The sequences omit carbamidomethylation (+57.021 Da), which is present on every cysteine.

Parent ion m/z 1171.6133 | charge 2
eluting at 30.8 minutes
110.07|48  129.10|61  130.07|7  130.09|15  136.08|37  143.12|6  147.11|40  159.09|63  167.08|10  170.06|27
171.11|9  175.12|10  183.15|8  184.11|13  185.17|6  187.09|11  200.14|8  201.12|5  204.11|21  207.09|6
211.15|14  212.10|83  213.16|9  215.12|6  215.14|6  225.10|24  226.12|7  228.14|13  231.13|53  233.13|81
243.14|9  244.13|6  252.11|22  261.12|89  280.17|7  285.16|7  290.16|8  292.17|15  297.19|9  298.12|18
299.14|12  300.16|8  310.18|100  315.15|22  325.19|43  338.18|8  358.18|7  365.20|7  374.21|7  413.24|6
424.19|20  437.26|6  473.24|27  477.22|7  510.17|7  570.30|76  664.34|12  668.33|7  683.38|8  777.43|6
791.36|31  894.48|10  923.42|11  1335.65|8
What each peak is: 110.07 is Imm-H; 129.10 is y1-H2O; 130.09 is y1-NH3; 136.08 is Imm-Y; 147.11 is y1; 159.09 is Imm-W; 285.16 is internal-NLG; 292.17 is y2-H2O; 298.12 is b2-NH3; 300.16 is internal-GLE; 310.18 is y2; 315.15 is b2; 325.19 is internal-LPN; 358.18 is internal-NDK; 365.20 is internal-HNL; 374.21 is internal-LPY; 413.24 is internal-LGLE; 424.19 is internal-PYY; 473.24 is y3; 570.30 is y4; 668.33 is b11^2+; 683.38 is y5; 791.36 is b6-H2O; 894.48 is y7; 923.42 is b7; 1335.65 is b11
Proposed sequence: WQNDKHNLGLELPNLPYYK (99%)
Modified residues: none
Chemical formula: C109H160N28O30
Monoisotopic mass: 2341.1855 Da
Bonds covered: 9 of 18
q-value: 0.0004
Observed mass: 2341.212 Da
Order not shown by the fragments: W1-Q2, N3-N7, L8-E11, P13-N14

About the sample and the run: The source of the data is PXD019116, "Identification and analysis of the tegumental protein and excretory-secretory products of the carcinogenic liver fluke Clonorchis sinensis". The study covers Rattus norvegicus and Clonorchis sinensis. Sample details: time: adult stage. Protease: trypsin. The instrument in this experiment was LTQ Orbitrap Elite.